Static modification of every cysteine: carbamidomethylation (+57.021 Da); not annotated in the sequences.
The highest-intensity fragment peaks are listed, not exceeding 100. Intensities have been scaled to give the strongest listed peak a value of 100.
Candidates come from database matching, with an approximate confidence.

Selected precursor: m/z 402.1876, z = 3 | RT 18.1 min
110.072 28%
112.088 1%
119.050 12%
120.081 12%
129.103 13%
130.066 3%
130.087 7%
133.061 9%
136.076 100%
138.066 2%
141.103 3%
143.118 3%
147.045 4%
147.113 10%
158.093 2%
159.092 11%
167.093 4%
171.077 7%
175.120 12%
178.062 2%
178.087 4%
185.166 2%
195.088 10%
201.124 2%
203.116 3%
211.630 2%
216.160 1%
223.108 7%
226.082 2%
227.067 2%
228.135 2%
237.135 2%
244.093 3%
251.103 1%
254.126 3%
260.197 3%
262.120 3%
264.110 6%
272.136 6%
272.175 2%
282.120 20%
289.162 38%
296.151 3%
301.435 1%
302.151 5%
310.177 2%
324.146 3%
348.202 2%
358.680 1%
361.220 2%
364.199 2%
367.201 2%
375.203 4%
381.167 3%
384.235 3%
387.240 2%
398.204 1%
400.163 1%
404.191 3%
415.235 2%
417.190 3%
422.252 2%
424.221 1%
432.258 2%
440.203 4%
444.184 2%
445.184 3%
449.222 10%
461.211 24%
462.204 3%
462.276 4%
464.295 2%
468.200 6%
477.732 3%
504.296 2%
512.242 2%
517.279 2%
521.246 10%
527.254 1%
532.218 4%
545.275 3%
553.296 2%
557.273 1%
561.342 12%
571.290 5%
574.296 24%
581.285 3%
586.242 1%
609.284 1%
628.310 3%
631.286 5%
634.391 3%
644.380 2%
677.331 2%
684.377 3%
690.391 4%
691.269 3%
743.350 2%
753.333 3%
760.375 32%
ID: YSGHWLGDNR
ID confidence: firm, 99%
Not ruled out: -
Modifications: none; Monoisotopic mass: 1203.5421 Da; Precursor mass error: -1.0 ppm; Backbone bonds with an ion: 9 of 9; Source protein: Lysosomal alpha-glucosidase isoform X1 (gaa2, A0A8M3AXU8); Protein's organism: Danio rerio; Order not fixed by the main ion series: none
Ions assigned:
110.072 immonium H
112.088 immonium R-NH3
136.076 immonium Y
158.093 y1-NH3
159.092 immonium W
167.093 GH-CO internal
175.120 y1
195.088 GH internal
223.108 a2
251.103 b2
264.110 SGH-H2O internal
272.136 y2-NH3
282.120 SGH internal
289.162 y2
296.151 HW-CO internal
324.146 HW internal
381.167 GHW internal
404.191 y3
417.190 a4
444.184 y4-NH3
445.184 b4
449.222 y7^2
461.211 y4
468.200 SGHW internal
477.732 y8^2
512.242 y9-H2O^2
521.246 y9^2
557.273 y5-NH3
574.296 y5
743.350 y6-NH3
760.375 y6

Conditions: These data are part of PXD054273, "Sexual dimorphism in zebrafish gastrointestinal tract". Origin (species): Danio rerio. Sample conditions: material: gastrointestinal tract. The protease used was trypsin. Measured on Q Exactive HF (HCD).